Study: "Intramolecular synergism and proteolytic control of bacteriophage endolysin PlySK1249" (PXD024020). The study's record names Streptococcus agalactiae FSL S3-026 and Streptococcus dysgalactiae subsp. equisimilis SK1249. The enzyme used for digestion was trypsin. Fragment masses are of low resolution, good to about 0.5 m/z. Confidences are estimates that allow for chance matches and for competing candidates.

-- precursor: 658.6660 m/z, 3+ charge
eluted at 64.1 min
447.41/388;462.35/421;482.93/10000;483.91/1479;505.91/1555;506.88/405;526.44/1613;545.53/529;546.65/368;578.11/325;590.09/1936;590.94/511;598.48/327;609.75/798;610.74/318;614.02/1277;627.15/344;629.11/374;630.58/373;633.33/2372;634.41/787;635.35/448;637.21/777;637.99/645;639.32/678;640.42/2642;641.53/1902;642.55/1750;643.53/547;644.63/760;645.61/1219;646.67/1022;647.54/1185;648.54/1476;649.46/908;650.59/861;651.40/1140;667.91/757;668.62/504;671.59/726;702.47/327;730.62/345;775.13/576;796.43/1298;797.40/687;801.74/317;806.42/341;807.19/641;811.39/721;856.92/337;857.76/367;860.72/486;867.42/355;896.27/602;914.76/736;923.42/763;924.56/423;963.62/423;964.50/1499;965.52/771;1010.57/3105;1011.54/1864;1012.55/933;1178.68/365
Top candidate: MPLQAVPWSPAYGNVTDK
Probability: 90%
Runners-up: none
Theoretical neutral mass: 1972.9717 Da | Error: +2.3 ppm | Intensity explained: 51% | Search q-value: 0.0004 | Neutral mass: 1972.976 Da | Order taken from the database: M1-V6, P7-W8, G13-N14, T16-K18
Assignments: 462.35: y4, 633.33: y6, 796.43: y7, 867.42: y8, 964.50: y9, 482.93: y9++, 526.44: y10++, 667.91: y12++, 640.42: b6, 923.42: b8, 1010.57: b9, 505.91: b9++, 1178.68: b11, 590.09: b11++, 806.42: b15++, 634.41: y6 M+1, 924.56: b8 M+1, 965.52: y9 M+1, 1011.54: b9 M+1